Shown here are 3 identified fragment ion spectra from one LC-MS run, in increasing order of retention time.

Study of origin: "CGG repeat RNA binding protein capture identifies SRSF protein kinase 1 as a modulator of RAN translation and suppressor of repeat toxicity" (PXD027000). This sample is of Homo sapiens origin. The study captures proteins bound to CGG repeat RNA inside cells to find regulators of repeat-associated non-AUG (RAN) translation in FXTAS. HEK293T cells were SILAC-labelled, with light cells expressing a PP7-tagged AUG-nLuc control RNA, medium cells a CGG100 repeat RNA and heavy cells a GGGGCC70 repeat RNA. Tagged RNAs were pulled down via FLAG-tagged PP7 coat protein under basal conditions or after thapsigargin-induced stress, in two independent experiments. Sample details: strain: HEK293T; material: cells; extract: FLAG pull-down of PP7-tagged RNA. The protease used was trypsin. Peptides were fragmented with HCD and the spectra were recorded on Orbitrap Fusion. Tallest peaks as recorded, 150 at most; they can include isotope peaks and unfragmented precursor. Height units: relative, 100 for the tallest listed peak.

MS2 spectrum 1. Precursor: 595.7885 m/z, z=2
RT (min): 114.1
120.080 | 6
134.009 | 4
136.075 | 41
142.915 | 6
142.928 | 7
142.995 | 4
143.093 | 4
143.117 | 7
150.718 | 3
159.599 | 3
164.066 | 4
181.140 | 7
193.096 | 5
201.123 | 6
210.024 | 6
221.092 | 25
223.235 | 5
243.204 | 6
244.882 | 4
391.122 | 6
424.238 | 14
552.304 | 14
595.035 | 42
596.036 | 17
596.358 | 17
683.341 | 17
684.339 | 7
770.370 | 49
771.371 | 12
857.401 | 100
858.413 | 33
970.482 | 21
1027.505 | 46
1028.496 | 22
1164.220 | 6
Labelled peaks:
  136.08 imm(Y)
  181.14 y1
  193.10 a2
  201.12 internal LS
  221.09 b2
  424.24 y3
  552.30 y4
  683.34 y5
  684.34 y5 M+1
  770.37 y6
  771.37 y6 M+1
  857.40 y7
  970.48 y8
  1027.51 y9
Sequence: YGLSSMQGWR[Label:13C(6)] (99%)
Backbone bonds with an ion: 8 of 9; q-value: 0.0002

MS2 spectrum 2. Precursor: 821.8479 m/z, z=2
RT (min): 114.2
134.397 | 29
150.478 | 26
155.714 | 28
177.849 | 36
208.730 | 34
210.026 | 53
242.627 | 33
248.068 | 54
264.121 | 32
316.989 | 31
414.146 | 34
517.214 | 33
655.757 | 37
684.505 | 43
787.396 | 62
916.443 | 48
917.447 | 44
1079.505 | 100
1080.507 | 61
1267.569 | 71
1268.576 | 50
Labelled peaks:
  248.07 b2
  787.40 y6
  916.44 y7
  917.45 y7 M+1
  1079.51 y8
  1080.51 y8 M+1
  1267.57 y10
  1268.58 y10 M+1
Sequence: SC[Carbamidomethyl]QGMYETMEQLR[Label:13C(6)15N(4)] (90%)
Backbone bonds with an ion: 5 of 12; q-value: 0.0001

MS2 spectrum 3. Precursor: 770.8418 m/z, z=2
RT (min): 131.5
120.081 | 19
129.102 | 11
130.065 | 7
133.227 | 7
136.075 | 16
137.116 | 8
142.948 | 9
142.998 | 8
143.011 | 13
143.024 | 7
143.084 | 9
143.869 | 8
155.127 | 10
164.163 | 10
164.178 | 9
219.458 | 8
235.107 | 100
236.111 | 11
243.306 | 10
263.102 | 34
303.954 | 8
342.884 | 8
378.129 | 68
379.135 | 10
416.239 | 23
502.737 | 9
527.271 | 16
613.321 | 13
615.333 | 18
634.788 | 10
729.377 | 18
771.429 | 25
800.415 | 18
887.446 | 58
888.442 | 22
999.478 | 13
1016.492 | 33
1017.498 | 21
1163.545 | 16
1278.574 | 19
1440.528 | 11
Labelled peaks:
  120.08 imm(F)
  137.12 y1-H2O
  155.13 y1
  235.11 a2
  236.11 a2 M+1
  263.10 b2
  378.13 b3
  379.14 b3 M+1
  416.24 y3
  527.27 y4-NH3
  615.33 y5
  729.38 y6
  800.42 y7
  887.45 y8
  888.44 y8 M+1
  1016.49 y9
  1017.50 y9 M+1
  1163.55 y10
  1278.57 y11
Sequence: DFDFESANAQFNK[Label:13C(6)15N(2)] (99%)
Backbone bonds with an ion: 9 of 12; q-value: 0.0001